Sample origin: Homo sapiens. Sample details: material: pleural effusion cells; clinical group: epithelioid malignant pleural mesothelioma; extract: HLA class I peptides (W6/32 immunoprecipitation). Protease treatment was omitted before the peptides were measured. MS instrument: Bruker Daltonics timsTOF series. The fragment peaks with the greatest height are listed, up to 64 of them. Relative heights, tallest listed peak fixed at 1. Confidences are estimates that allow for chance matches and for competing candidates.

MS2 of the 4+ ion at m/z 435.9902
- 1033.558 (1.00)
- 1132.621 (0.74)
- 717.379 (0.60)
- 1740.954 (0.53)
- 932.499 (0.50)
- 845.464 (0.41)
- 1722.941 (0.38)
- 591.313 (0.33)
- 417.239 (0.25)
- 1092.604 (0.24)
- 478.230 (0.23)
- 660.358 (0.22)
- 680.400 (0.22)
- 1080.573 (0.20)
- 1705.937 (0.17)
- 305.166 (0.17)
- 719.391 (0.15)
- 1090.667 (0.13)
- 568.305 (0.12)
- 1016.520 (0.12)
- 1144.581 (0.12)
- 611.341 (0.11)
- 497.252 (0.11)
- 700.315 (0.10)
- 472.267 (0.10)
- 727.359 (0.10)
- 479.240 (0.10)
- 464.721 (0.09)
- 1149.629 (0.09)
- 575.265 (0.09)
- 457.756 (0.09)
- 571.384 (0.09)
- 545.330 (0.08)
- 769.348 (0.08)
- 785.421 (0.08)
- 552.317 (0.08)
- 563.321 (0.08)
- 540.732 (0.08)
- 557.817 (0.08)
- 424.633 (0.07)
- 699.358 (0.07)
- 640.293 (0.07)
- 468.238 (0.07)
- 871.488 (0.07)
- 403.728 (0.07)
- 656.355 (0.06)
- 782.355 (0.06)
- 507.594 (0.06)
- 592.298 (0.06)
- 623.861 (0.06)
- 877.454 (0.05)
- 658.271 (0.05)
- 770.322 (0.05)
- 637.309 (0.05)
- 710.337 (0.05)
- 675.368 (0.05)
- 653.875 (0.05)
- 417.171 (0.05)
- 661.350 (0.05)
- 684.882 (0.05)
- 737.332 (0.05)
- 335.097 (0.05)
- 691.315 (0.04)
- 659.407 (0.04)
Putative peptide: HTEKLVTSKGDKELR
Confidence: confident
Species: Homo sapiens
Observed mass: 1739.932 Da
Interpreted peaks: {"417.239": "y3", "545.330": "y4", "660.358": "y5", "717.379": "y6", "845.464": "y7", "932.499": "y8", "1033.558": "y9", "1132.621": "y10", "305.166": "b5^2+", "699.358": "y6-H2O", "457.756": "y8-H2O^2+", "1016.520": "y9-NH3", "478.230": "b4-H2O", "591.313": "b5-H2O", "592.298": "b5-NH3", "1740.954": "p", "472.267": "TEKL internal", "479.240": "b4-H2O iso1", "661.350": "y5 iso1"}